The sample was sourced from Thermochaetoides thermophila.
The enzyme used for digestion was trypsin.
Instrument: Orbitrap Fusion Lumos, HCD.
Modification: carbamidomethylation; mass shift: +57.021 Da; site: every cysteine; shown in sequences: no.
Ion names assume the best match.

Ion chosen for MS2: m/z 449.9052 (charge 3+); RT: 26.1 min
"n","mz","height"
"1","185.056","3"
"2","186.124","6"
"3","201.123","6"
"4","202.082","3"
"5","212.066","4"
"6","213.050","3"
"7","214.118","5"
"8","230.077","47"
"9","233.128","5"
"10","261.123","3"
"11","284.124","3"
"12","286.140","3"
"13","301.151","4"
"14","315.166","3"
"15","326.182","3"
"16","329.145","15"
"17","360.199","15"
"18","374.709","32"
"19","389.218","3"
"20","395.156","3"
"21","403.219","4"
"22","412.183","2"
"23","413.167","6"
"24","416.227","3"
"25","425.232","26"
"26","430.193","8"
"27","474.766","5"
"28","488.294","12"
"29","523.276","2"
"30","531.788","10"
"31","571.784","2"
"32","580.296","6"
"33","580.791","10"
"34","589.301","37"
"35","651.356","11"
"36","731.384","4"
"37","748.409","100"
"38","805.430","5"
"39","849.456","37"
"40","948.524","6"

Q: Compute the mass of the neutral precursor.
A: Evaluating 3 × (m/z − 1.00728) gives 1346.694 Da.

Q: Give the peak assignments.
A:
y3 +GQR: 360.199
y4 +K: 488.294
y5 +Y: 651.356
y5++: 326.182
y6 +P: 748.409
y6++: 374.709
y7 +T: 849.456
y7++: 425.232
y8 +V: 948.524
y8++: 474.766
y9++ +N: 531.788
y10++ +D: 589.301
b3 +GLD: 286.140
y6-NH3: 731.384
y7-H2O++: 416.227
y10-H2O++: 580.296
y10-NH3++: 580.791
internal KG: 186.124
internal VT: 201.123
internal DN-CO: 202.082
internal NV: 214.118
internal DN: 230.077
internal PY-CO: 233.128
internal PY: 261.123
internal NVT: 315.166
internal DNV: 329.145
internal PYK: 389.218
internal DNVT: 430.193

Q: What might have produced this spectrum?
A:
1. GLDNVTPYKGQR 0.99

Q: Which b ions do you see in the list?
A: b3.

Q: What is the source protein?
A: Protein disulfide-isomerase (CTHT_0067360, G0SGS2, Chaetomium thermophilum), residues 102 to 113.